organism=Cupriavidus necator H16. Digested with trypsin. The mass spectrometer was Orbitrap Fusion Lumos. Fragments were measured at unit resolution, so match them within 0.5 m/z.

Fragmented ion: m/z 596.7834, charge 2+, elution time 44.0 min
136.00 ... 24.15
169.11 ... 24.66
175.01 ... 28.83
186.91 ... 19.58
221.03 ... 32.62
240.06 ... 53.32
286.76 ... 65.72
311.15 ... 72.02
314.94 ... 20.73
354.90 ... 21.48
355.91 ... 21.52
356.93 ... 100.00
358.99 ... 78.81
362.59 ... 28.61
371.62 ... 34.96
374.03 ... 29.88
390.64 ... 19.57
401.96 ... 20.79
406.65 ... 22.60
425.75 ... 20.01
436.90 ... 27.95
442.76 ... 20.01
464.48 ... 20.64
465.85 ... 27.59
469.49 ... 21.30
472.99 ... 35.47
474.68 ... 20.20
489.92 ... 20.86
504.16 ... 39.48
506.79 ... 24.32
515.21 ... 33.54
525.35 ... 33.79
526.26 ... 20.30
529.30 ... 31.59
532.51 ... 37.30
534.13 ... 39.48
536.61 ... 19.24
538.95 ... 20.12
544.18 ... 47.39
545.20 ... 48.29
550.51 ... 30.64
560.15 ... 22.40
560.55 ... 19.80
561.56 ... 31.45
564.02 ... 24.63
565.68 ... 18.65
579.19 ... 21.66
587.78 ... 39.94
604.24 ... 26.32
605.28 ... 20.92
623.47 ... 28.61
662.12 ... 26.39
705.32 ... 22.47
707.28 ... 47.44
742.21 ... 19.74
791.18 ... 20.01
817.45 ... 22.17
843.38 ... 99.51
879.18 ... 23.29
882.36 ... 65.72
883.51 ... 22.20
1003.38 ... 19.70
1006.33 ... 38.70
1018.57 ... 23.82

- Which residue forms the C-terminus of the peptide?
  Arginine (R).

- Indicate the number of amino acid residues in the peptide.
  10 residues long.

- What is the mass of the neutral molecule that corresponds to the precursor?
  M = (m/z − 1.00728) × 2 = 1191.552 Da.

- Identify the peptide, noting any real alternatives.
  1. DAYTHTDLTR: 99%

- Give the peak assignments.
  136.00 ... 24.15 immonium Y
169.11 ... 24.66 unknown
175.01 ... 28.83 y1
186.91 ... 19.58 b2
221.03 ... 32.62 unknown
240.06 ... 53.32 unknown
286.76 ... 65.72 unknown
311.15 ... 72.02 unknown
314.94 ... 20.73 unknown
354.90 ... 21.48 unknown
355.91 ... 21.52 unknown
356.93 ... 100.00 unknown
358.99 ... 78.81 unknown
362.59 ... 28.61 unknown
371.62 ... 34.96 y6++
374.03 ... 29.88 unknown
390.64 ... 19.57 unknown
401.96 ... 20.79 unknown
406.65 ... 22.60 unknown
425.75 ... 20.01 unknown
436.90 ... 27.95 unknown
442.76 ... 20.01 unknown
464.48 ... 20.64 unknown
465.85 ... 27.59 unknown
469.49 ... 21.30 unknown
472.99 ... 35.47 unknown
474.68 ... 20.20 unknown
489.92 ... 20.86 unknown
504.16 ... 39.48 y4
506.79 ... 24.32 unknown
515.21 ... 33.54 unknown
525.35 ... 33.79 unknown
526.26 ... 20.30 unknown
529.30 ... 31.59 unknown
532.51 ... 37.30 unknown
534.13 ... 39.48 unknown
536.61 ... 19.24 unknown
538.95 ... 20.12 unknown
544.18 ... 47.39 unknown
545.20 ... 48.29 unknown
550.51 ... 30.64 unknown
560.15 ... 22.40 a5
560.55 ... 19.80 unknown
561.56 ... 31.45 unknown
564.02 ... 24.63 unknown
565.68 ... 18.65 unknown
579.19 ... 21.66 unknown
587.78 ... 39.94 prec-H2O++
604.24 ... 26.32 unknown
605.28 ... 20.92 y5
623.47 ... 28.61 unknown
662.12 ... 26.39 unknown
705.32 ... 22.47 unknown
707.28 ... 47.44 unknown
742.21 ... 19.74 y6
791.18 ... 20.01 unknown
817.45 ... 22.17 unknown
843.38 ... 99.51 y7
879.18 ... 23.29 unknown
882.36 ... 65.72 unknown
883.51 ... 22.20 unknown
1003.38 ... 19.70 unknown
1006.33 ... 38.70 y8
1018.57 ... 23.82 unknown

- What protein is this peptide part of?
  Ribulose bisphosphate carboxylase large chain, plasmid (cbbL2, P42721), residues 353 to 362.

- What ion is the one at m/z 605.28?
  m/z 605.28 is assigned as y5, that is, the last 5 residues (TDLTR), charge 1+.

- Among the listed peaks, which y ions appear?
  y1, y4, y5, y6, y7 and y8.